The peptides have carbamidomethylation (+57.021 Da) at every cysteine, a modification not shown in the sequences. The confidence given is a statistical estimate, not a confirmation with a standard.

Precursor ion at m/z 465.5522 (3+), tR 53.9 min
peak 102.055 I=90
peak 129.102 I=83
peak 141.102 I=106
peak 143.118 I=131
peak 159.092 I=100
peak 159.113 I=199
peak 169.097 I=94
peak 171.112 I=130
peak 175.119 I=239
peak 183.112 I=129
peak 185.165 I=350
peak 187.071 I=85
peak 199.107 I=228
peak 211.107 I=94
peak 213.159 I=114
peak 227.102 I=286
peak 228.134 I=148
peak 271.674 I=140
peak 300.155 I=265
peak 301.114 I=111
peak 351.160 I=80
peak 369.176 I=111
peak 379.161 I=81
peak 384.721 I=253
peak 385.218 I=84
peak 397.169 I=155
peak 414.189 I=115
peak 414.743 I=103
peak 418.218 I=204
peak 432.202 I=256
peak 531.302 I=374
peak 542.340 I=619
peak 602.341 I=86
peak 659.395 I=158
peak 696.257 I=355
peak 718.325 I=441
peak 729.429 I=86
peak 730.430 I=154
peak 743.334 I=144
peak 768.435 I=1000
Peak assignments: {"y1 +R": 175.119, "y3 +GW": 418.218, "y4 +L": 531.302, "y5 +A": 602.341, "b6": 696.257, "immonium E": 102.055, "immonium W": 159.092}
Sequence: GHEEENPALGWR, fairly high
PTMs: none
Error: -1.9 ppm
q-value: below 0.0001
Observed mass: 1393.635 Da
Stretches of unproven order: G1-N6, G10-W11

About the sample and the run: Protease: trypsin. Fragmentation was carried out by HCD, with Orbitrap Exploris 480 as the instrument.